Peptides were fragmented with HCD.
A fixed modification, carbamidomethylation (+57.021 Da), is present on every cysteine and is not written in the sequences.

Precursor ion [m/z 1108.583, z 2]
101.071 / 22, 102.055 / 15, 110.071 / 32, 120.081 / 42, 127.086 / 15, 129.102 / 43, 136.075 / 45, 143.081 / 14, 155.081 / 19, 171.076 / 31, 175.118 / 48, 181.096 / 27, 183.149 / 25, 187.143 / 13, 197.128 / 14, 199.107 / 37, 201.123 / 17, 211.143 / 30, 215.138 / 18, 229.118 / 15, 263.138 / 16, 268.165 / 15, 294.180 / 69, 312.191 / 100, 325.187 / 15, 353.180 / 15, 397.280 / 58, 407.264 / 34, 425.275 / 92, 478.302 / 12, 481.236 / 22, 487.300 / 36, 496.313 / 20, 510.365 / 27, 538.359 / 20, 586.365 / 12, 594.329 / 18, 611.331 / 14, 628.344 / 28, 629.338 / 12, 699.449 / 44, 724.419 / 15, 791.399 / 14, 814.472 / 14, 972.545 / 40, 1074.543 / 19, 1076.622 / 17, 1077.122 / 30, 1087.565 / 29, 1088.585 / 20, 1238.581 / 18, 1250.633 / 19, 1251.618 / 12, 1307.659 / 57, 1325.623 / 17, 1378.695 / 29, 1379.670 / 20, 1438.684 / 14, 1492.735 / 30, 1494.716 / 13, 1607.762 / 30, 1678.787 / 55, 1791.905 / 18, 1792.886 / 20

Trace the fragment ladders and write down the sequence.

The precursor at m/z 1108.583, charge 2+, has a neutral mass of 2215.151 Da.

In the y series, reading runs from the C-terminus and begins at water plus a proton (19.018):
y1 175.118: +156.100 = R
y 487.300: +312.182 = unidentified residues
y 586.365: +99.065 = V
y 699.449: +113.084 = L/I
y 814.472: +115.023 = D
y 972.545: +158.073 = a gap that may be A + S, or G + T (this step gives no order)
y 1087.565: +115.020 = D
y 1250.633: +163.068 = Y
y 1307.659: +57.026 = G
y 1378.695: +71.036 = A
y 1492.735: +114.040 = N
y 1607.762: +115.027 = D
y 1678.787: +71.025 = A
The last y ion falls 537.37 short of MH+, which corresponds to unidentified residues

Reading the b ions from the N-terminus, with a proton (1.007) as the start:
b2 211.143: +210.136 = a gap that may be L/I + P (this step gives no order)
b3 312.191: +101.048 = T
b4 425.275: +113.084 = L/I
b5 538.359: +113.084 = L/I
b 724.419: +186.060 = a gap that may be W, or A + D, or E + G (this step gives no order)

Combined: (210.136 Da)TLLADNAGYD(158.073 Da)DLV(312.182 Da)R. These steps give only the mass of each gap. Mass does not tell L from I, so L stands for either.

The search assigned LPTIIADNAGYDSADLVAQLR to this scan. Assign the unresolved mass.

LP weighs 210.137, for the gap of 210.136.
SA weighs 158.069, for the gap of 158.073.
AQL weighs 312.180, for the gap of 312.182.
The whole peptide comes to 2215.148 Da, against 2215.151 measured.

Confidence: 99%
Ions assigned: 101.071 -> Imm-Q | 136.075 -> Imm-Y | 175.118 -> y(1) | 181.096 -> internal-PT-H2O | 183.149 -> a(2) | 187.143 -> internal-TI-CO | 197.128 -> internal-TI-H2O | 199.107 -> internal-PT | 201.123 -> internal-DL-CO | 211.143 -> b(2) | 215.138 -> internal-TI | 229.118 -> internal-DL | 294.180 -> b(3)-H2O | 312.191 -> b(3) | 397.280 -> a(4) | 407.264 -> b(4)-H2O | 425.275 -> b(4) | 487.300 -> y(4) | 496.313 -> internal-PTIIA | 510.365 -> a(5) | 538.359 -> b(5) | 586.365 -> y(5) | 699.449 -> y(6) | 724.419 -> b(7) | 814.472 -> y(7) | 972.545 -> y(9) | 1087.565 -> y(10) | 1250.633 -> y(11) | 1307.659 -> y(12) | 1378.695 -> y(13) | 1492.735 -> y(14) | 1607.762 -> y(15) | 1678.787 -> y(16)